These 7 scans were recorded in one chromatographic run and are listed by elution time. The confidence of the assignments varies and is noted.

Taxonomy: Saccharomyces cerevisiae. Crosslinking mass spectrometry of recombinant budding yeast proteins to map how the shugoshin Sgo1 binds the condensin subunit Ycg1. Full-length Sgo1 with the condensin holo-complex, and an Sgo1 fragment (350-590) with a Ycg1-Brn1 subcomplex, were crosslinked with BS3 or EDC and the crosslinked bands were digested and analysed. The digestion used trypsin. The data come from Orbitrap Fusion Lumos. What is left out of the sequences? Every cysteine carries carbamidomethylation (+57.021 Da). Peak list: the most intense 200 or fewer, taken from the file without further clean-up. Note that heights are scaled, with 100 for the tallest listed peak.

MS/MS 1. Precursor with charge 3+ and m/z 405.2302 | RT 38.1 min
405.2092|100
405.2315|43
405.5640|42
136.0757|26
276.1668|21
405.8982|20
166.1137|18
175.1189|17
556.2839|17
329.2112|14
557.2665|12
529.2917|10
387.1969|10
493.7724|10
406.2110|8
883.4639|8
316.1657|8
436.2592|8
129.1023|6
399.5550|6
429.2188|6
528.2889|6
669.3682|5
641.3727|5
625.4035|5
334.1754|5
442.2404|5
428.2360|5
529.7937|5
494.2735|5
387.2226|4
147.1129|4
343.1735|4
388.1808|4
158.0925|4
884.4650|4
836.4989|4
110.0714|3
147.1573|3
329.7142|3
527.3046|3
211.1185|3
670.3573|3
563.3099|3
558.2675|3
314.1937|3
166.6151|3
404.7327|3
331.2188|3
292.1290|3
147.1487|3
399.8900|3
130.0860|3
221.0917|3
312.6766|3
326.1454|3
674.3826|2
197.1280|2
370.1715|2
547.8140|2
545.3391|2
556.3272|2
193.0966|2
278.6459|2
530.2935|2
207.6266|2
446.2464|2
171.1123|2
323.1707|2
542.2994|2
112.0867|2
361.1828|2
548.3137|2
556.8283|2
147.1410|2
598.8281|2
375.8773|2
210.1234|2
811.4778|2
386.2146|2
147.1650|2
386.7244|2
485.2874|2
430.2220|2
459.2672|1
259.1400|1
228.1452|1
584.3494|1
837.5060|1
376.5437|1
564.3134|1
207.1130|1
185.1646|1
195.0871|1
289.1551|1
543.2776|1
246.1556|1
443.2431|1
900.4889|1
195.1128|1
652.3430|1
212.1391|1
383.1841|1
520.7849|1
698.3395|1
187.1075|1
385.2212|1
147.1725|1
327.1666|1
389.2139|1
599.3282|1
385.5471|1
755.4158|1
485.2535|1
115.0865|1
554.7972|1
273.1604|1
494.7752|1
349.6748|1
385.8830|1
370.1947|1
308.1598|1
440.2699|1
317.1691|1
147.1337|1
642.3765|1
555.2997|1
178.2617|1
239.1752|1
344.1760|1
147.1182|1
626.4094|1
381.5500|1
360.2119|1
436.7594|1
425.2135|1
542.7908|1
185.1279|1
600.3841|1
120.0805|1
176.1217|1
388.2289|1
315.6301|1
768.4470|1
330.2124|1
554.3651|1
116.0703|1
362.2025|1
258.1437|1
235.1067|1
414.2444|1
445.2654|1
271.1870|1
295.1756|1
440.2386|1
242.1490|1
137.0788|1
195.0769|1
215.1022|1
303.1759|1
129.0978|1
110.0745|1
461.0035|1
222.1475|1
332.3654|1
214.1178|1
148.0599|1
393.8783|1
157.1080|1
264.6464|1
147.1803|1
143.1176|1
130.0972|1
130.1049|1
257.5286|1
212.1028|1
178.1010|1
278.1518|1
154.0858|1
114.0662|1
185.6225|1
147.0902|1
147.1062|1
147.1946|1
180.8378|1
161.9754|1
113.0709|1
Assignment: ARDVNIVN[+0.9840]RR
Reliability: 0.99
Chemical formula: C49H88N20O16; Precursor error: +0.0 ppm; Matched intensity: 41%; Measured neutral mass: 1212.669 Da
Fragment matches: 175.1189: y1, 331.2188: y2, 166.1137: y2++, 446.2464: y3, 273.1604: y4++, 386.7244: y6++, 436.2592: y7++, 493.7724: y8++, 381.5500: y9+++, 228.1452: b2, 343.1735: b3, 442.2404: b4, 556.2839: b5, 278.6459: b5++, 669.3682: b6, 883.4639: b8, 157.1080: y1-H2O, 158.0925: y1-NH3, 314.1937: y2-NH3, 428.2360: y3-H2O, 429.2188: y3-NH3, 527.3046: y4-H2O, 528.2889: y4-NH3, 264.6464: y4-NH3++, 641.3727: y5-NH3, 755.4158: y6-NH3, 563.3099: y9-NH3++, 211.1185: b2-NH3, 326.1454: b3-NH3, 425.2135: b4-NH3, 652.3430: b6-NH3, 414.2444: a4, 399.5550: prec-NH3+++, 405.2315: prec+++, 112.0867: imm. R-NH3, 166.6151: y2++ isotope, 176.1217: y1 isotope, 344.1760: b3 isotope, 399.8900: prec-NH3+++ isotope, 405.5640: prec+++ isotope, 405.8982: prec+++ 2nd isotope, 430.2220: y3-NH3 isotope, 436.7594: y7++ isotope, 443.2431: b4 isotope, 494.2735: y8++ isotope, 494.7752: y8++ 2nd isotope, 642.3765: y5-NH3 isotope, 884.4650: b8 isotope

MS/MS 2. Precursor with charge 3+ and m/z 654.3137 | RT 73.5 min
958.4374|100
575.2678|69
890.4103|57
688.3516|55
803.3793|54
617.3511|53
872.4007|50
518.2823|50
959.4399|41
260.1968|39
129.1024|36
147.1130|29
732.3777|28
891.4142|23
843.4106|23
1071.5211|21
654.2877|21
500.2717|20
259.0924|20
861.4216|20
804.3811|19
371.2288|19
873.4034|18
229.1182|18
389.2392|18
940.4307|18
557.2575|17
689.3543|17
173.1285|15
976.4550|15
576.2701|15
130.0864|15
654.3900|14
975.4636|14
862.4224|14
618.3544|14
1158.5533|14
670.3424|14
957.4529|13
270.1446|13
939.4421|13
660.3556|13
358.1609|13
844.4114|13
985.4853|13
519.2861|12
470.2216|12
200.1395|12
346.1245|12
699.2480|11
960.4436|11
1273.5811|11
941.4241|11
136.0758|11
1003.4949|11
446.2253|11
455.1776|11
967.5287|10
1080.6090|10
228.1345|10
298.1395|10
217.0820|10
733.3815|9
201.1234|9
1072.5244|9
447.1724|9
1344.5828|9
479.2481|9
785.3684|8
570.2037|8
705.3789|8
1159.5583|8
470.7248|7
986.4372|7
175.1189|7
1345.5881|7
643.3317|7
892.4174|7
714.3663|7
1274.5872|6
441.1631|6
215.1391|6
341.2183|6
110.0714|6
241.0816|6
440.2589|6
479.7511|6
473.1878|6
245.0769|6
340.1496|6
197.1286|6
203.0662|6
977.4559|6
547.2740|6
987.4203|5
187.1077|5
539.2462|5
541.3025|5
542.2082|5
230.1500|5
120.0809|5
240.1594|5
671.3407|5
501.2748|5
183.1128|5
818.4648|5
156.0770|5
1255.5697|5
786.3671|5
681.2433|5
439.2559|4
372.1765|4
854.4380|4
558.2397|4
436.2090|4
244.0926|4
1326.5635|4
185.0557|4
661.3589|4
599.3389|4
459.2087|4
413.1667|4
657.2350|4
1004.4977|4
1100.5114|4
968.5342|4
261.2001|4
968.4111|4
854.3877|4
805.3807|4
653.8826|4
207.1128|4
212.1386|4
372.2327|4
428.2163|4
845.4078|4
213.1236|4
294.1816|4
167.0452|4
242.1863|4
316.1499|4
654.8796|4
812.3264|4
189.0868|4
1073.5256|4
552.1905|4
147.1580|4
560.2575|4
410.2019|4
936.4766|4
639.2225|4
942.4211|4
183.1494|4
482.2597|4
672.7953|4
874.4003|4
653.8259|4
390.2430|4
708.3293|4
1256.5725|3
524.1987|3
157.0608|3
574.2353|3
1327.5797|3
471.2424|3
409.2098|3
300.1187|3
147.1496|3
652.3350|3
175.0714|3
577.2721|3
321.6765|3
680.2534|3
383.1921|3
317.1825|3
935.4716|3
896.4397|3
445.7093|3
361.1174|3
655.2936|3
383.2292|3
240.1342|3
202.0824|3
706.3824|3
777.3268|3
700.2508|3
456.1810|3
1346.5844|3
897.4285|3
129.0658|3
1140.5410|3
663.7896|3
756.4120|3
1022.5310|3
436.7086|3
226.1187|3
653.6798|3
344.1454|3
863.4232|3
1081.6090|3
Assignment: KTSEEIDSLN[-17.0265]EDVEEIK
Reliability: 0.75
Measured neutral mass: 1959.919 Da
Fragment matches: 147.1130: y1, 260.1968: y2, 389.2392: y3, 518.2823: y4, 617.3511: y5, 732.3777: y6, 861.4216: y7, 958.4374: y8, 1071.5211: y9, 1158.5533: y10, 1273.5811: y11, 230.1500: b2, 317.1825: b3, 446.2253: b4, 575.2678: b5, 688.3516: b6, 803.3793: b7, 890.4103: b8, 445.7093: b8++, 1003.4949: b9, 1100.5114: b10, 1344.5828: b12, 672.7953: b12++, 129.1024: y1-H2O, 130.0864: y1-NH3, 242.1863: y2-H2O, 371.2288: y3-H2O, 500.2717: y4-H2O, 599.3389: y5-H2O, 714.3663: y6-H2O, 843.4106: y7-H2O, 940.4307: y8-H2O, 1140.5410: y10-H2O, 1255.5697: y11-H2O, 212.1386: b2-H2O, 213.1236: b2-NH3, 428.2163: b4-H2O, 557.2575: b5-H2O, 558.2397: b5-NH3, 670.3424: b6-H2O, 785.3684: b7-H2O, 872.4007: b8-H2O, 985.4853: b9-H2O, 1326.5635: b12-H2O, 663.7896: b12-H2O++, 547.2740: a5, 660.3556: a6, 173.1285: internal SL-CO, 175.0714: internal DS-CO, 183.1128: internal SL-H2O, 185.0557: internal DS-H2O, 189.0868: internal TS, 201.1234: internal SL, 203.0662: internal DS, 217.0820: internal SE, 229.1182: internal ID, 241.0816: internal EE-H2O, 245.0769: internal ED, 259.0924: internal EE, 298.1395: internal SLN[-17.0265], 316.1499: internal IDS, 340.1496: internal LN[-17.0265]E, 344.1454: internal EDV, 346.1245: internal SEE, 358.1609: internal EID, 372.1765: internal EEI, 413.1667: internal DSLN[-17.0265], 441.1631: internal N[-17.0265]EDV, 447.1724: internal TSEE, 455.1776: internal LN[-17.0265]ED, 459.2087: internal SEEI, 471.2424: internal VEEI, 473.1878: internal EDVE, 261.2001: y2 isotope, 372.2327: y3-H2O isotope, 390.2430: y3 isotope, 456.1810: internal LN[-17.0265]ED isotope, 501.2748: y4-H2O isotope, 519.2861: y4 isotope, 576.2701: b5 isotope, 577.2721: b5 2nd isotope, 618.3544: y5 isotope, 661.3589: a6 isotope, 671.3407: b6-H2O isotope, 689.3543: b6 isotope, 733.3815: y6 isotope, 786.3671: b7-H2O isotope, 804.3811: b7 isotope, 805.3807: b7 2nd isotope, 844.4114: y7-H2O isotope, 845.4078: y7-H2O 2nd isotope, 862.4224: y7 isotope, 863.4232: y7 2nd isotope, 873.4034: b8-H2O isotope, 874.4003: b8-H2O 2nd isotope, 891.4142: b8 isotope, 892.4174: b8 2nd isotope, 959.4399: y8 isotope, 960.4436: y8 2nd isotope, 1004.4977: b9 isotope, 1072.5244: y9 isotope, 1073.5256: y9 2nd isotope, 1159.5583: y10 isotope, 1256.5725: y11-H2O isotope, 1274.5872: y11 isotope, 1345.5881: b12 isotope, 1346.5844: b12 2nd isotope

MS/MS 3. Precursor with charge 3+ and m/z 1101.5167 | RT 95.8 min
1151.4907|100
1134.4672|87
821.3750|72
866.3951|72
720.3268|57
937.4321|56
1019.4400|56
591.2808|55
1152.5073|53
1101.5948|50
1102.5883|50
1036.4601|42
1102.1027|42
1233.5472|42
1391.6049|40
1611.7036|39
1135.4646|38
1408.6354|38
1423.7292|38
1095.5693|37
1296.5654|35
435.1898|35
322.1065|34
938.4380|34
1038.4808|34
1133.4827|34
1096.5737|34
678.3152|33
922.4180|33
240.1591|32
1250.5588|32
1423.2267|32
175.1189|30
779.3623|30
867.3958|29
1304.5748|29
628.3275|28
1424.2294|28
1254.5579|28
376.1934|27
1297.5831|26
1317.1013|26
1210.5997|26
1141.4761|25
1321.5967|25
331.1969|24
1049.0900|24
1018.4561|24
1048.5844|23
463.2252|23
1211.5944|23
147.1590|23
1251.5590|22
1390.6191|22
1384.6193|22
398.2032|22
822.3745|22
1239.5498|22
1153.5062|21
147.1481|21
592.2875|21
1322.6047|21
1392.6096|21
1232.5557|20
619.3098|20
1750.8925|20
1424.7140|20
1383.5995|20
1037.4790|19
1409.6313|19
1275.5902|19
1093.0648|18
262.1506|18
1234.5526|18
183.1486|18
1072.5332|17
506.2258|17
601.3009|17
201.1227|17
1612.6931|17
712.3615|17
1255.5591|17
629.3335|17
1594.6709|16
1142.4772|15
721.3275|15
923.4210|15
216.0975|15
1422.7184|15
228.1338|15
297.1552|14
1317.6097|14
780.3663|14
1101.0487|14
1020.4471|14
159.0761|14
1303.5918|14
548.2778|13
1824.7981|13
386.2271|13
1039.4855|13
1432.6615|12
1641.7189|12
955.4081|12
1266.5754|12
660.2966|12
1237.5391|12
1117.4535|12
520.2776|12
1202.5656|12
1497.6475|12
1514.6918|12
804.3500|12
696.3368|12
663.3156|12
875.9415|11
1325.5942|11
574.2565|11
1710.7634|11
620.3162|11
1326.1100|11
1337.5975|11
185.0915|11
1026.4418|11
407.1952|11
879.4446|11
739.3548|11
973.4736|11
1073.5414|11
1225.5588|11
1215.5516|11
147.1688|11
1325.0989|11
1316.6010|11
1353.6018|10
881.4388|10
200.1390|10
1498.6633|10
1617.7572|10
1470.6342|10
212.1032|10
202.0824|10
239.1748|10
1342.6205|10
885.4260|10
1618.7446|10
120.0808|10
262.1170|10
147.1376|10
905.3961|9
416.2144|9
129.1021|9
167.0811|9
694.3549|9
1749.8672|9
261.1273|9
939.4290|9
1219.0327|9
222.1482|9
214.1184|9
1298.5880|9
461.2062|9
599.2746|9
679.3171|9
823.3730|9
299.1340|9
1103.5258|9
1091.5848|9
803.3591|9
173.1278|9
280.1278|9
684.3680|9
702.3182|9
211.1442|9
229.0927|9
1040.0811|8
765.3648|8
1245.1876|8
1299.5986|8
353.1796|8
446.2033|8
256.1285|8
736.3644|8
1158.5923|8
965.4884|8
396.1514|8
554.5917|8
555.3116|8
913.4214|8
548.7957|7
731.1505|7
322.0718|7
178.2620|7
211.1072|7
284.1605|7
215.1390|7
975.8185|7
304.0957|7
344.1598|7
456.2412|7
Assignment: SSM[+15.9949]ILAPNSVSNIFNVNNSGSNTASTSNTNSR via the M+1 peak
Reliability: 0.95
Chemical formula: C132H217N43O54S; Matched intensity: 24%; Measured neutral mass: 3301.528 Da (M+1 peak)
Fragment matches: 175.1189: y1, 262.1506: y2, 376.1934: y3, 591.2808: y5, 678.3152: y6, 779.3623: y7, 866.3951: y8, 937.4321: y9, 1038.4808: y10, 1239.5498: y12, 1296.5654: y13, 1383.5995: y14, 1497.6475: y15, 1611.7036: y16, 1710.7634: y17, 1824.7981: y18, 322.1065: b3, 435.1898: b4, 548.2778: b5, 619.3098: b6, 574.2565: y5-NH3, 1594.6709: y16-NH3, 304.0957: b3-H2O, 555.3116: b6-CH4SO, 601.3009: b6-H2O, 407.1952: a4, 520.2776: a5, 299.1340: internal PNS, 398.2032: internal PNSV, 599.2746: internal PNSVSN, 120.0808: imm. F, 592.2875: y5 isotope, 620.3162: b6 isotope, 679.3171: y6 isotope, 780.3663: y7 isotope, 867.3958: y8 isotope, 938.4380: y9 isotope, 1039.4855: y10 isotope, 1498.6633: y15 isotope, 1612.6931: y16 isotope

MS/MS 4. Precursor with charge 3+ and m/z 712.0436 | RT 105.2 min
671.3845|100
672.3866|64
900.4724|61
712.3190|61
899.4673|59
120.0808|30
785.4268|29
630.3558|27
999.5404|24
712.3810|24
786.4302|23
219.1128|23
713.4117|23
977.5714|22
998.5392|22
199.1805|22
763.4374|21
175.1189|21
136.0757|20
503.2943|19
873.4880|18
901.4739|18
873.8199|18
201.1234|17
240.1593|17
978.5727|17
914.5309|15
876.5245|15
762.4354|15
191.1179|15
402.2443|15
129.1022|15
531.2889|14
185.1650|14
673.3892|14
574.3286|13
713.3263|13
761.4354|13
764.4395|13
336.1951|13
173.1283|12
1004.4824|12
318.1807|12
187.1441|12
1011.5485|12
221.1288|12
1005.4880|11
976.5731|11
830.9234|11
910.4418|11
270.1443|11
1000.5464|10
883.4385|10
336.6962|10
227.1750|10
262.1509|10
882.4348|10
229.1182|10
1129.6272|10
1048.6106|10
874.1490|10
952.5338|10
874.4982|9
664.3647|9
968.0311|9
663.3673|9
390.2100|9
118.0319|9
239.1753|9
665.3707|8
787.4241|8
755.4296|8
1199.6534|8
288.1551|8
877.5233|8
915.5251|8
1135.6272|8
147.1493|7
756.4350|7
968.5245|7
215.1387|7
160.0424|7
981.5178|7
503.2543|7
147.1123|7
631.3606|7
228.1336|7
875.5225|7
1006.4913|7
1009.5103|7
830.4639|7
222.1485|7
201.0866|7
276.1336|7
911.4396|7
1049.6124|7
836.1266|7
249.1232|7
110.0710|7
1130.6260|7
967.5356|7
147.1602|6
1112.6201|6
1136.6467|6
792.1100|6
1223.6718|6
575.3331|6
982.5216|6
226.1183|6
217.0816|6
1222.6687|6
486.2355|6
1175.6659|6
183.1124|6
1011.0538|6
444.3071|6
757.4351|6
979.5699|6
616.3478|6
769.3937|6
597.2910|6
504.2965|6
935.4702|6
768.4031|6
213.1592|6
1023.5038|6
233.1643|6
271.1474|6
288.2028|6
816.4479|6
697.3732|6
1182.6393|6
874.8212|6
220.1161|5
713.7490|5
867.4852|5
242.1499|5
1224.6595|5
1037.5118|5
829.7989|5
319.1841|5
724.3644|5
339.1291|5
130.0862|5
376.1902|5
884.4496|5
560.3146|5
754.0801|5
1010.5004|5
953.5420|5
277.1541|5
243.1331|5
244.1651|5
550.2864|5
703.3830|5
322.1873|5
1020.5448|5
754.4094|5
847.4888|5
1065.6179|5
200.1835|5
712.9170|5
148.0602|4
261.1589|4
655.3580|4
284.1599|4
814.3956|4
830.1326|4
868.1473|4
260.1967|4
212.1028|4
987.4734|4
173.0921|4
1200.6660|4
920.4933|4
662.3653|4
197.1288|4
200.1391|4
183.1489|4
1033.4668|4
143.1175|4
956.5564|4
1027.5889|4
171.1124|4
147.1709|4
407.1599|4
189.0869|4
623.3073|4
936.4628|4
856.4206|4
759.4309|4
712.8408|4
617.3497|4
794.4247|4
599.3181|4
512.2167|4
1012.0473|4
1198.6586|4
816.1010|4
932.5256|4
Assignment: FAVANLSTMSLVNNPALQSR via the M+1 peak
Reliability: 0.99
Chemical formula: C92H153N27O29S; Matched intensity: 37%; Measured neutral mass: 2133.109 Da (M+1 peak)
Fragment matches: 175.1189: y1, 262.1509: y2, 390.2100: y3, 503.2943: y4, 574.3286: y5, 671.3845: y6, 336.1951: y6++, 785.4268: y7, 899.4673: y8, 998.5392: y9, 1198.6586: y11, 219.1128: b2, 318.1807: b3, 616.3478: b6, 703.3830: b7, 935.4702: b9, 768.4031: y7-NH3, 882.4348: y8-NH3, 981.5178: y9-NH3, 486.2355: b5-NH3, 599.3181: b6-NH3, 1004.4824: b10-H2O, 191.1179: a2, 242.1499: internal AVA, 407.1599: internal STMS, 120.0808: imm. F, 220.1161: b2 isotope, 319.1841: b3 isotope, 336.6962: y6++ isotope, 504.2965: y4 isotope, 575.3331: y5 isotope, 617.3497: b6 isotope, 672.3866: y6 isotope, 673.3892: y6 2nd isotope, 786.4302: y7 isotope, 883.4385: y8-NH3 isotope, 884.4496: y8-NH3 2nd isotope, 900.4724: y8 isotope, 901.4739: y8 2nd isotope, 982.5216: y9-NH3 isotope, 999.5404: y9 isotope, 1000.5464: y9 2nd isotope, 1005.4880: b10-H2O isotope, 1006.4913: b10-H2O 2nd isotope, 1199.6534: y11 isotope, 1200.6660: y11 2nd isotope

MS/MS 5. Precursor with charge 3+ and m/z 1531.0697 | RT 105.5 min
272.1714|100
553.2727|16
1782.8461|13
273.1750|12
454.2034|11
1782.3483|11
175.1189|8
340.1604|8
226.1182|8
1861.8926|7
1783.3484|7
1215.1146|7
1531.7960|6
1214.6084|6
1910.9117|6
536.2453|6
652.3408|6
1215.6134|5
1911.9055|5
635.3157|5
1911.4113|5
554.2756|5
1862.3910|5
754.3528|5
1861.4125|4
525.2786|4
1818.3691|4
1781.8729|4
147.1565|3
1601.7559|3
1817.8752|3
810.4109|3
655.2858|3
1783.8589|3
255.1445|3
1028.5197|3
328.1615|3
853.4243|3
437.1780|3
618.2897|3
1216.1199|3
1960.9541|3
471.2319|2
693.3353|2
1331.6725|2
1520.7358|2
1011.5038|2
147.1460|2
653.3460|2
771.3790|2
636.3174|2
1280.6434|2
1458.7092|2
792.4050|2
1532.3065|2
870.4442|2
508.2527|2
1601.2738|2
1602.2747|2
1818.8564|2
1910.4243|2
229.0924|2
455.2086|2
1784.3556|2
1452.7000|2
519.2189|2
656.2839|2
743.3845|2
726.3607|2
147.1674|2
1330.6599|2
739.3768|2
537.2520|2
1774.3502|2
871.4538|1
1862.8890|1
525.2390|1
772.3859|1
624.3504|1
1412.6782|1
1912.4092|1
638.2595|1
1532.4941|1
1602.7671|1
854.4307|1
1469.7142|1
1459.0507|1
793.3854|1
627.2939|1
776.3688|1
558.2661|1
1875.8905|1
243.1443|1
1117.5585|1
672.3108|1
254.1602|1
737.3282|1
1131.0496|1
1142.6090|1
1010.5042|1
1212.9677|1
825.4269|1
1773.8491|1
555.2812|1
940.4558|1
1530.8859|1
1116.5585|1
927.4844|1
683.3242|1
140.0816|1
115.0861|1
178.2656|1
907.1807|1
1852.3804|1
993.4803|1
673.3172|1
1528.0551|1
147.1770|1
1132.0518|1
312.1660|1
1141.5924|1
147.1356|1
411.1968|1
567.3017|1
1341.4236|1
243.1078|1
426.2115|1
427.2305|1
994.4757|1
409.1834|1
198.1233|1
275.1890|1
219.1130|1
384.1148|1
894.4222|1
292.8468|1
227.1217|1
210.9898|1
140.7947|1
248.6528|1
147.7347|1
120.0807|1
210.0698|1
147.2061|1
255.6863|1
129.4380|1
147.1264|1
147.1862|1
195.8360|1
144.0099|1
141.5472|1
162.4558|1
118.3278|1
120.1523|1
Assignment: FAPQNNVVSAPTYYTN[+0.9840]YTMPVYTNAWQGNRPLYVQPGDPR
Reliability: 0.70
Alternative assignments: FAPQNNVVSAPTYYTNYTMPVYTNAWQGNRPLYVQPGDPR via the M+1 peak, 0.15
A deamidated peptide is hard to tell from a heavier isotope of the unmodified one.
Measured neutral mass: 4590.187 Da
Fragment matches under the best match: 175.1189: y1, 272.1714: y2, 1141.5924: y10, 927.4844: y16++, 1116.5585: y19++, 1214.6084: y21++, 1330.6599: y23++, 1469.7142: y25++, 1601.7559: y27++, 1782.3483: y30++, 1817.8752: y31++, 1861.4125: y32++, 1910.9117: y33++, 219.1130: b2, 558.2661: b5, 672.3108: b6, 771.3790: b7, 870.4442: b8, 1028.5197: b10, 254.1602: y2-H2O, 255.1445: y2-NH3, 726.3607: y13-NH3++, 1773.8491: y30-NH3++, 1852.3804: y32-H2O++, 426.2115: b4-H2O, 655.2858: b6-NH3, 754.3528: b7-NH3, 853.4243: b8-NH3, 940.4558: b9-NH3, 1010.5042: b10-H2O, 1011.5038: b10-NH3, 743.3845: a7, 198.1233: internal PQ-CO, 226.1182: internal PQ, 229.0924: internal NN, 243.1078: internal QN, 328.1615: internal NNV, 340.1604: internal PQN, 411.1968: internal APQN, 427.2305: internal NNVV, 454.2034: internal PQNN, 525.2390: internal PTYY, 553.2727: internal PQNNV, 652.3408: internal PQNNVV, 120.0807: imm. F, 227.1217: internal PQ isotope, 273.1750: y2 isotope, 455.2086: internal PQNN isotope, 554.2756: internal PQNNV isotope, 555.2812: internal PQNNV 2nd isotope, 653.3460: internal PQNNVV isotope, 656.2839: b6-NH3 isotope, 673.3172: b6 isotope, 772.3859: b7 isotope, 854.4307: b8-NH3 isotope, 871.4538: b8 isotope, 1215.1146: y21++ isotope, 1215.6134: y21++ 2nd isotope, 1216.1199: y21++ 3rd isotope, 1774.3502: y30-NH3++ isotope, 1782.8461: y30++ isotope, 1783.3484: y30++ 2nd isotope, 1783.8589: y30++ 3rd isotope, 1818.3691: y31++ isotope, 1818.8564: y31++ 2nd isotope, 1911.4113: y33++ isotope, 1911.9055: y33++ 2nd isotope, 1912.4092: y33++ 3rd isotope

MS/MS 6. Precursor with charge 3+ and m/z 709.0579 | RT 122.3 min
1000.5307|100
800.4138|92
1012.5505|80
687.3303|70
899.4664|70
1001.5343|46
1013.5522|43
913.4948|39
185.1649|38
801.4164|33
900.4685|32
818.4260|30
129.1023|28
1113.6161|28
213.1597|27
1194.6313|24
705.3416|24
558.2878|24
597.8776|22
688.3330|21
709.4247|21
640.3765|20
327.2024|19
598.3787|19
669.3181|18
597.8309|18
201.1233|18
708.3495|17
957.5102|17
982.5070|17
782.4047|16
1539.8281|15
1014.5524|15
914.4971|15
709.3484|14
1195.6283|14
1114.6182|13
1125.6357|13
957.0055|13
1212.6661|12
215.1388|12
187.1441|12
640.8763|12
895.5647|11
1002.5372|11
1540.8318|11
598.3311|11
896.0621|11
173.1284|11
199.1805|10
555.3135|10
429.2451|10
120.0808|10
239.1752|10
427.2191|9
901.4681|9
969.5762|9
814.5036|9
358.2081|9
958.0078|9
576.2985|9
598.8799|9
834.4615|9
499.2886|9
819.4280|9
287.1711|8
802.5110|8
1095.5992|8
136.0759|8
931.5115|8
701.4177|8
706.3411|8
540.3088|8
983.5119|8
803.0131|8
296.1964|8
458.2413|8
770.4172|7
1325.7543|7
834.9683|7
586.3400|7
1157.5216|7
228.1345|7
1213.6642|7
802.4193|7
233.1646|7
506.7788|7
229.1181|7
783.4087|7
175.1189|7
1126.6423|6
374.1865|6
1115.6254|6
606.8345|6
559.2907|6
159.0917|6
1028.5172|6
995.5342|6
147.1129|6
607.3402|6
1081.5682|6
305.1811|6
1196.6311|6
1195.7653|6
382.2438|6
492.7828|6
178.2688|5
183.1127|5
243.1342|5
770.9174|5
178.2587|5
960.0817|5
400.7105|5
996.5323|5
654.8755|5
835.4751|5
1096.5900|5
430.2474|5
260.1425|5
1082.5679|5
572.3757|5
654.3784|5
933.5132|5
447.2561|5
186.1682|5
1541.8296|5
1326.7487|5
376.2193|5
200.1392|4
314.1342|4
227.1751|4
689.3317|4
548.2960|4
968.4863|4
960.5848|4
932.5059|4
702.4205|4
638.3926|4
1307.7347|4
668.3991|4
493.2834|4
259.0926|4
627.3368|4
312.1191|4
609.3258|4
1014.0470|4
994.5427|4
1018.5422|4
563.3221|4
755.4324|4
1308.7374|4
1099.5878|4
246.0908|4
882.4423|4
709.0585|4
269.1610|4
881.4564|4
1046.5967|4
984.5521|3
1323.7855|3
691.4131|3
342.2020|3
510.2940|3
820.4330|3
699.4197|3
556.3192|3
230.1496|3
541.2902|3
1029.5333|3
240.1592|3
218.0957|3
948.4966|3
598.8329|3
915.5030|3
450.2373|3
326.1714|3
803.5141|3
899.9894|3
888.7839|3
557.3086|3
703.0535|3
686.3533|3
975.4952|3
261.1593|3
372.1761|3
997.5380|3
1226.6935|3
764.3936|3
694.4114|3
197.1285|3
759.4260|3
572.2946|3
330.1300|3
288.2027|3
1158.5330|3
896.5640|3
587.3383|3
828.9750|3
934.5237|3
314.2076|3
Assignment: no confident match
Measured neutral mass: 2124.152 Da

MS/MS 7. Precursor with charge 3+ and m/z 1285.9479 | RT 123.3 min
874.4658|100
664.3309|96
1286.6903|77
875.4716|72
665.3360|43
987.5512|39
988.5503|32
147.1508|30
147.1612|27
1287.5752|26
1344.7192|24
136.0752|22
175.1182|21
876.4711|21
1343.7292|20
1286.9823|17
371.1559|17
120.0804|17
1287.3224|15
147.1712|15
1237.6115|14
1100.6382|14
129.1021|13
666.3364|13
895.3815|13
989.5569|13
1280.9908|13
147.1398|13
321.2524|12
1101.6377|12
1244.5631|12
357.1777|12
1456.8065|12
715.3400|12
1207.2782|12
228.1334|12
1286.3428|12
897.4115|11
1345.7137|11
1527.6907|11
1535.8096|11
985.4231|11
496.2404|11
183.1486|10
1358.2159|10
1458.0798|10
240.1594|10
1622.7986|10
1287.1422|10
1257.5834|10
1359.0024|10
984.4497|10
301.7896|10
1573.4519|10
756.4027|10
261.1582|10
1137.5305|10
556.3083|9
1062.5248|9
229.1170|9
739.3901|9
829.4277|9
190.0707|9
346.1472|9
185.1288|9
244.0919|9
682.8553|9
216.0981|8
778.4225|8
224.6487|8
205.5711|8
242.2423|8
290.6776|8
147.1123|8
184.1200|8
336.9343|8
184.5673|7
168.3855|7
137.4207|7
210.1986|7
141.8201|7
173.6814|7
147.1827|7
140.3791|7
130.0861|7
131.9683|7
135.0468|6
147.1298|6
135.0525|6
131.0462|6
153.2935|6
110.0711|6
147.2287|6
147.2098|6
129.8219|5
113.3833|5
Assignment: TGTPTSSQHSSTAFSGYIDDPFN[+0.9840]LNEILPLPASDFK
Reliability: 0.55
Alternative assignments: TGTPTSSQHSSTAFSGYIDDPFNLNEILPLPASDFK via the M+1 peak, 0.25; TGTPTSSQ[+0.9840]HSSTAFSGYIDDPFNLNEILPLPASDFK, 0.05
A deamidated peptide is hard to tell from a heavier isotope of the unmodified one.
Measured neutral mass: 3854.822 Da
Fragment matches under the best match: 147.1123: y1, 496.2404: y4, 664.3309: y6, 874.4658: y8, 987.5512: y9, 1100.6382: y10, 1343.7292: y12, 1456.8065: y13, 357.1777: b4, 897.4115: b9, 984.4497: b10, 129.1021: y1-H2O, 130.0861: y1-NH3, 371.1559: internal PASD, 110.0711: imm. H, 120.0804: imm. F, 136.0752: imm. Y, 665.3360: y6 isotope, 666.3364: y6 2nd isotope, 875.4716: y8 isotope, 876.4711: y8 2nd isotope, 988.5503: y9 isotope, 989.5569: y9 2nd isotope, 1101.6377: y10 isotope